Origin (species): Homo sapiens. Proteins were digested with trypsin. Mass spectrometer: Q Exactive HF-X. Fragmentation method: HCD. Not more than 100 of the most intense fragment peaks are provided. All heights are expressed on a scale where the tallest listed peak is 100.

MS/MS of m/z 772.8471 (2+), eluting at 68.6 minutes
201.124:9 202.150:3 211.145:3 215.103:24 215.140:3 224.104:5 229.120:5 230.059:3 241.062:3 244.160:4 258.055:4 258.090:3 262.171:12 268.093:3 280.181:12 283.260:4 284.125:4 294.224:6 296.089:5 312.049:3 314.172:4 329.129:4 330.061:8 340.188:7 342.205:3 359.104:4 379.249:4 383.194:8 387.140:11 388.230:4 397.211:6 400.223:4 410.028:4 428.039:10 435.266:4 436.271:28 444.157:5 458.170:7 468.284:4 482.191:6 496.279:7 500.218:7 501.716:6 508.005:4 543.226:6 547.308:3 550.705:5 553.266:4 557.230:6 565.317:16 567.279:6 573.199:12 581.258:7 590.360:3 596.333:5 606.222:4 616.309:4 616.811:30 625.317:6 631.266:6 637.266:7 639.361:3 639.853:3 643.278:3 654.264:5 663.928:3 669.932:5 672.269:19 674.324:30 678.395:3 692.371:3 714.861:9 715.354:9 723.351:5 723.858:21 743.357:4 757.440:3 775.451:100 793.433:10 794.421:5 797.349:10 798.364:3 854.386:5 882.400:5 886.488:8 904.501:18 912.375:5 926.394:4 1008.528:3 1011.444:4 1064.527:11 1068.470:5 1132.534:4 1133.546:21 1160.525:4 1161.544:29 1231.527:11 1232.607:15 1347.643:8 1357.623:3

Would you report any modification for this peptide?
Yes, as follows: phosphorylation on S4, carbamidomethylation on C5 and a SILAC label on K13.

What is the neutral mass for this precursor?
1543.680 Da; that is (m/z − 1.00728) times 2.

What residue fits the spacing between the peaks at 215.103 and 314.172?
Taking the difference yields 99.069, in agreement with valine (V), residue mass 99.068.

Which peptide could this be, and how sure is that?
VDVS[+79.9663]C[+57.0215]EPLEGVEK[+4.0251]
Assignment confidence: very strong, 99%

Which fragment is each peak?
201.124 int. VE-CO
211.145 int. PL
215.103 b2
229.120 int. VE
262.171 y2-H2O
280.181 y2
314.172 b3
340.188 int. EPL
379.249 y3
383.194 b4-H3PO4
388.230 y7++
397.211 int. PLEG
436.271 y4
496.279 int. PLEGV
500.218 int. C[+57.0215]EPL
543.226 b5-H3PO4
547.308 y5-H2O
565.317 y5
567.279 y10-H3PO4++
616.811 y11-H3PO4++
625.317 int. PLEGVE
672.269 b6-H3PO4
674.324 y12-H3PO4++
678.395 y6
723.858 precursor-H3PO4++
757.440 y7-H2O
775.451 y7
882.400 b8-H3PO4
886.488 y8-H2O
904.501 y8
1011.444 b9-H3PO4
1064.527 y9
1068.470 b10-H3PO4
1133.546 y10-H3PO4
1231.527 y10
1232.607 y11-H3PO4
1347.643 y12-H3PO4